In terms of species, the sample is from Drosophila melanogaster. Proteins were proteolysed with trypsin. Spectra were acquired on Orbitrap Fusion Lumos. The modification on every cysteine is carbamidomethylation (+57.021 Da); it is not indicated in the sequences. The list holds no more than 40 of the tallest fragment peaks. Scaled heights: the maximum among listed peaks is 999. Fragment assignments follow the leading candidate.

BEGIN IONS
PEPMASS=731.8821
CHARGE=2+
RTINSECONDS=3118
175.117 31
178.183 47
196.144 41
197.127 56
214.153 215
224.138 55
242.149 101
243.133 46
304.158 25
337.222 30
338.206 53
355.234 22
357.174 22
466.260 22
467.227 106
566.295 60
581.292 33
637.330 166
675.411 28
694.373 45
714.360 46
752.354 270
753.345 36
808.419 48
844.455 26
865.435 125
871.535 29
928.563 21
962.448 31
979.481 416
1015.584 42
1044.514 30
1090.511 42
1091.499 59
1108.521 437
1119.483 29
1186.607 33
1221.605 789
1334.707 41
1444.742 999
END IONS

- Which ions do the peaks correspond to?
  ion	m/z
y1	175.117
y2	304.158
y3	467.227
y4	566.295
y5	637.330
y6	752.354
y7	865.435
y8	979.481
y9	1108.521
y10	1221.605
y11	1334.707
b2	242.149
b3	355.234
y8-NH3	962.448
y9-H2O	1090.511
y9-NH3	1091.499
b2-H2O	224.138
b3-H2O	337.222
b3-NH3	338.206
b4-H2O	466.260
b5-NH3	581.292
b6-NH3	694.373
b7-H2O	808.419
a2	214.153
internal LE	243.133
internal LEN	357.174

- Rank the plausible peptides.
  QILENLDAVYER (prob. 0.99)